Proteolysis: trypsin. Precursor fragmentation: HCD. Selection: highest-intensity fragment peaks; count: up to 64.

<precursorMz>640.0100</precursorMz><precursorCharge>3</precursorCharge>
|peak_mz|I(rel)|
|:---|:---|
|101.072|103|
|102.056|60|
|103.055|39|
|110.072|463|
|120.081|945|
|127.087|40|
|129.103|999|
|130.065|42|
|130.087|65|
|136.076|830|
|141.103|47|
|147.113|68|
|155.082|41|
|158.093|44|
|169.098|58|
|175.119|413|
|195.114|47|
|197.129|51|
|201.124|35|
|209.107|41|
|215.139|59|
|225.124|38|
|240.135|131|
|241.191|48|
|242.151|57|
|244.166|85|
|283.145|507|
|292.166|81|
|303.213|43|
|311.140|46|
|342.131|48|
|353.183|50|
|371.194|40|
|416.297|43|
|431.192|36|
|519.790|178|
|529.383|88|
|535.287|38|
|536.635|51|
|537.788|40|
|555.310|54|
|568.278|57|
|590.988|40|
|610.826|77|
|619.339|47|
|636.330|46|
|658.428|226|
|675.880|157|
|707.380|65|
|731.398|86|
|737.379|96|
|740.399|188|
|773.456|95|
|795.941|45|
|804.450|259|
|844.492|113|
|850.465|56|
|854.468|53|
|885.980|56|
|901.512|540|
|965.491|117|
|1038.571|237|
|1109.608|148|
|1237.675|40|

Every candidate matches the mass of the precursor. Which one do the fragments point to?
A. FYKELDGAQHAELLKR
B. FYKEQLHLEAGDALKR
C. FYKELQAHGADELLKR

The answer is FYKELQAHGADELLKR, option C.

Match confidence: 99%
What each peak is: imm F 120.081, imm Y 136.076, y_8 901.512, a_2 283.145, imm H 110.072, y_1 175.119, y_14²⁺ 804.450, y_9 1038.571, y_5 658.428, y_13²⁺ 740.399, y_9²⁺ 519.790, y_12²⁺ 675.880, y_10 1109.608, y_7 844.492, imm Q 101.072, y_6 773.456, y_4 529.383, y_13-H2O²⁺ 731.398, internal YK 292.166, y_11-NH3²⁺ 610.826, imm E 102.056, internal LQ 242.151, b_4 568.278, y_15²⁺ 885.980, y_10²⁺ 555.310, y_14³⁺ 536.635, internal ELQ-H2O 353.183, y_11²⁺ 619.339, b_2 311.140, y_14-NH3²⁺ 795.941, y_1-NH3 158.093, y_2 303.213, y_3 416.297, y_11 1237.675, internal ELQ 371.194, y_15³⁺ 590.988